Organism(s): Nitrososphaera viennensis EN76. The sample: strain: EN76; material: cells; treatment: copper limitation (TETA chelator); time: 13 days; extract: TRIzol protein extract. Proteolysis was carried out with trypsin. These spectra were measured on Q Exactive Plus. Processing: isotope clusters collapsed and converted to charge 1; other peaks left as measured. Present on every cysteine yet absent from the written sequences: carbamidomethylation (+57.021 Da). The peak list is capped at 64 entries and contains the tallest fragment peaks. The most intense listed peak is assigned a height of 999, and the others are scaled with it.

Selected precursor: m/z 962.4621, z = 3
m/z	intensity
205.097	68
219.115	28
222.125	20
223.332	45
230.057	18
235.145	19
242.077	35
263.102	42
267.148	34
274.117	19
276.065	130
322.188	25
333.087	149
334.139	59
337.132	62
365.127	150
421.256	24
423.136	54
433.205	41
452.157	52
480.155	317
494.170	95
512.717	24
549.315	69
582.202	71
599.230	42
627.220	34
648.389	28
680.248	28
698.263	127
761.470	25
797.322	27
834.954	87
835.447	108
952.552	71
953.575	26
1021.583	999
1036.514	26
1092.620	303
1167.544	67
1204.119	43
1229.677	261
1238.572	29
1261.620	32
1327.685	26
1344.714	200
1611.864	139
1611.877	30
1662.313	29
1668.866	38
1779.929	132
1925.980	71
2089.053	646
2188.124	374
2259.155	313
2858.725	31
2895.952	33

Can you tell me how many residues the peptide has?
It contains 25 residues.

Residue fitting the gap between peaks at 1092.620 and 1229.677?
The gap amounts to 137.057; the matching residue is histidine (H) at residue mass 137.059.

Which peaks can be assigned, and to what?
y2 (322.188); y3 (421.256); y4 (549.315); y5 (648.389); y6 (761.470); y8 (1021.583); y9 (1092.620); y10 (1229.677); y11 (1344.714); y14 (1611.864); y15 (1668.866); y15(2+) (834.954); y17 (1925.980); y18 (2089.053); y19 (2188.124); y20 (2259.155); b2 (205.097); b3 (365.127); b4 (480.155); b5 (627.220); b6 (698.263); b7 (797.322); y11-NH3 (1327.685); y16-NH3 (1779.929); y18-NH3(2+) (1036.514); b6-H2O (680.248); a3 (337.132); a4 (452.157); a5 (599.230); int. FA (219.115); int. DF (263.102); int. CD (276.065); int. GCD (333.087); int. DFA (334.139); int. CDF (423.136); int. DFAV (433.205); int. CDFA (494.170)

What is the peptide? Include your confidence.
FGCDFAVYEQGPGIDHAPYLVQVFR, probability 99%

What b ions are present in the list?
b2, b3, b4, b5, b6 and b7.

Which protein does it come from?
tRNA-splicing endonuclease (endA2, A0A060HD49), residues 117 to 141.

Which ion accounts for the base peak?
The peak at m/z 1021.583 is y8: the last 8 residues (PYLVQVFR), charge 1+.

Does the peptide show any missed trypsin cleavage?
No site was missed.